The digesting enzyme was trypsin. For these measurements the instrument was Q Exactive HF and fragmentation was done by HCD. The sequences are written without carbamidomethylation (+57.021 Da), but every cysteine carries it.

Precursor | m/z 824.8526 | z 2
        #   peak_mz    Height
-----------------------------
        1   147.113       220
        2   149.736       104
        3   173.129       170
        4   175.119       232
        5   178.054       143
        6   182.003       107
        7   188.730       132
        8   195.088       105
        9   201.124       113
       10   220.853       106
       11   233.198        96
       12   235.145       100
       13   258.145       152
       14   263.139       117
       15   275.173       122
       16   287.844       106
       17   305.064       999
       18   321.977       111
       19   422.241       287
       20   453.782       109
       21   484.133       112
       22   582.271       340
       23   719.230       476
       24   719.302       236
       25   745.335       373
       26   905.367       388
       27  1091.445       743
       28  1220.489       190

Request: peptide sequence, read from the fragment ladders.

The precursor at m/z 824.8526, charge 2+, has a neutral mass of 1647.691 Da.

y ladder from the C-terminus, baseline water + proton = 19.018:
y1 147.113: +128.095 = K
y2 275.173: +128.060 = Q
y3 422.241: +147.068 = F
y4 582.271: +160.030 = C(+57.02)
y5 745.335: +163.064 = Y
y6 905.367: +160.032 = C(+57.02)
y7 1091.445: +186.078 = W
y8 1220.489: +129.044 = E
From: last y ion; to: whole peptide (MH+); difference: 428.21 = a stretch that the mass alone does not identify

These singly charged ions give only part of the sequence: (428.21 Da)EWCYCFQK.

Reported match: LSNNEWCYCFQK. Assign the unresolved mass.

LSNN accounts for the 428.21 gap (calc. 428.202).
Peptide mass: 1647.681 Da (calculated).

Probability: 0.99
Fragment assignments:
- 147.11: y1
- 173.13: a2
- 201.12: b2
- 258.15: y2-NH3
- 275.17: y2
- 422.24: y3
- 484.13: int. CYC
- 582.27: y4
- 745.34: y5
- 905.37: y6
- 1091.45: y7
- 1220.49: y8